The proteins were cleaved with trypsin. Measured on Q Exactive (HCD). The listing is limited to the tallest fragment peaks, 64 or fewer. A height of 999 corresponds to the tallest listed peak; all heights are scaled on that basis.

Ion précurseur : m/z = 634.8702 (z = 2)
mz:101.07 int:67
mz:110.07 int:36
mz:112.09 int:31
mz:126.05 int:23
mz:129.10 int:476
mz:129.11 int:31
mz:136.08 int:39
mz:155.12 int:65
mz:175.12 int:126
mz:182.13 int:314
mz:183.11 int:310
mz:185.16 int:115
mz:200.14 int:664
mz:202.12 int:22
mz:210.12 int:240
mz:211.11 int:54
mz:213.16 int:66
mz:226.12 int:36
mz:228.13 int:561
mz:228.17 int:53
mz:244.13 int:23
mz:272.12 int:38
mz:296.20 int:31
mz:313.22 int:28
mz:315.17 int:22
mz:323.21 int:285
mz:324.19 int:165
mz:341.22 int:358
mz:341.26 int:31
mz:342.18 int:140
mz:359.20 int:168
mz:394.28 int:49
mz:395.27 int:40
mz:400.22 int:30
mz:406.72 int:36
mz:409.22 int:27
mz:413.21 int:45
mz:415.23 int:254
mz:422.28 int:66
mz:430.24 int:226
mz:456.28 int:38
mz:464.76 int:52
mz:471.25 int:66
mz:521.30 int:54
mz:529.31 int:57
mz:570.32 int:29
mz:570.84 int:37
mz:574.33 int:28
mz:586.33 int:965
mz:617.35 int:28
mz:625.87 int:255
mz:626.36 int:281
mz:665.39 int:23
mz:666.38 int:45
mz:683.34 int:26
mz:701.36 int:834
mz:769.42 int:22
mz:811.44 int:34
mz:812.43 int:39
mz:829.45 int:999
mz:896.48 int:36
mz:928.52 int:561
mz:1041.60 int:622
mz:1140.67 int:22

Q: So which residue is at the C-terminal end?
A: R = arginine.

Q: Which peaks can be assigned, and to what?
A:
y1 +R 175.12
y3 +PS 359.20
y4 +A 430.24
y5 +V 529.31
y6 +G 586.33
y7 +D 701.36
y8 +K 829.45
y8++ 415.23
y9 +V 928.52
y9++ 464.76
y10 +L 1041.60
y10++ 521.30
y11 +V 1140.67
y11++ 570.84
b2 +QV 228.13
b3 +L 341.22
y3-NH3 342.18
y4-NH3 413.21
y7-H2O 683.34
y8-H2O 811.44
y8-NH3 812.43
y8-NH3++ 406.72
b2-H2O 210.12
b2-NH3 211.11
b3-H2O 323.21
b3-NH3 324.19
b4-H2O 422.28
b6-NH3 666.38
a1 101.07
a2 200.14
a3 313.22
prec-H2O++ 625.87
prec-NH3++ 626.36
int VL-CO 185.16
int VL 213.16
int VK 228.17
int KD 244.13
int DGV 272.12
int VKDG 400.22
int LVKD 456.28
immonium R-NH3 112.09
immonium R 129.11

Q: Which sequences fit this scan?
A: {"QVLVKDGVAPSR": 0.99}

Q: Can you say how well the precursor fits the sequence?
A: The m/z calculates to 634.8697, so the error is +0.8 ppm.